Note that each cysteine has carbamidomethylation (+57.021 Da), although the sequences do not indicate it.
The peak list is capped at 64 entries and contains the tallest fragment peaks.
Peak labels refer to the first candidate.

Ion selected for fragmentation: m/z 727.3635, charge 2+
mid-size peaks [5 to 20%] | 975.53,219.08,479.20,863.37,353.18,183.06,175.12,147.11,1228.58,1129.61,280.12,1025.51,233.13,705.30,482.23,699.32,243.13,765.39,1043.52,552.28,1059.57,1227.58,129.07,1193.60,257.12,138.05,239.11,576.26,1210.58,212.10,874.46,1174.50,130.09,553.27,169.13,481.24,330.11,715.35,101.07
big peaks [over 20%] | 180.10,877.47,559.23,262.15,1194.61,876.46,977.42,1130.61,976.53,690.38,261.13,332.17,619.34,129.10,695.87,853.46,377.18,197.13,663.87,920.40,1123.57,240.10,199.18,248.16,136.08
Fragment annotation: y1 +K 147.11, y2 +T 248.16, y6 619.34, y7 +A 690.38, y8 +W 876.46, y9 +V 975.53, y11 +AM(ox) 1193.60, b2 +LM(ox) 261.13, b3 +A 332.17, b4 +M(ox) 479.20, y1-H2O 129.10, y1-NH3 130.09, y11-CH4SO 1129.61, b2-CH4SO 197.13, a2 233.13, imm. Q 101.07
Peptide call: LM(ox)AM(ox)VWAGSQVTK
Confidence in the match: 0.99
Elemental formula: C63H104N16O19S2
Monoisotopic mass: 1452.7105 Da
Mass error: +1.3 ppm
Matched intensity: 25%
Bond coverage: 8 of 12
Source protein: Gag-Pol polyprotein/retrotransposon (KIW84_056252, A0A9D4X0Q8)
Protein positions: 157-169
Protein's organism: Pisum sativum
Order taken from the database: L1-M2, G8-V11

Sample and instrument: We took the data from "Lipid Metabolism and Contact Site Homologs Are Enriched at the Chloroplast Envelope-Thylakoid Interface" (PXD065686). Origin (species): Lathyrus oleraceus. Experimental condition: material: chloroplast membrane fraction; extract: sucrose gradient membrane fraction, in-gel tryptic digest. Digestion protease: trypsin. The experiment used Orbitrap Eclipse as its mass spectrometer.